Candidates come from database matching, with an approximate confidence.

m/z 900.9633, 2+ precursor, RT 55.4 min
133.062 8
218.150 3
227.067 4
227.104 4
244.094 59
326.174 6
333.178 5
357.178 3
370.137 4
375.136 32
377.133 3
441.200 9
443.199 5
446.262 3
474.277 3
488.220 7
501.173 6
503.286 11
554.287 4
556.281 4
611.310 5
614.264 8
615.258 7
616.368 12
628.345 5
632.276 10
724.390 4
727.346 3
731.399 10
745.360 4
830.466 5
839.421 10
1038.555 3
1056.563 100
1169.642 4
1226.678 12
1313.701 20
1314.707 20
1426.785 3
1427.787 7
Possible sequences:
#1 N[+0.9840]QMLSGIPEVDLGIDAK [tentative]
#2 NQ[+0.9840]MLSGIPEVDLGIDAK [tentative]
The peaks do not settle the modification site.
Protein: Splicing factor C9orf78 (C9orf78, Q9NZ63) | Organism: Homo sapiens
Labelled peaks under the best match:
218.150,y2
227.067,b2-NH3
227.104,PE internal
244.094,b2
326.174,PEV internal
333.178,y3
357.178,GIDA internal
375.136,b3
441.200,PEVD internal
446.262,y4
488.220,b4
503.286,y5
554.287,PEVDL internal
611.310,PEVDLG internal
614.264,b6-H2O
616.368,y6
632.276,b6
727.346,b7-H2O
731.399,y7
745.360,b7
830.466,y8
1038.555,y10-H2O
1056.563,y10
1169.642,y11
1226.678,y12
1313.701,y13
1314.707,y13+i
1426.785,y14

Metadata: Species of origin: Homo sapiens. The method of fragmentation was HCD.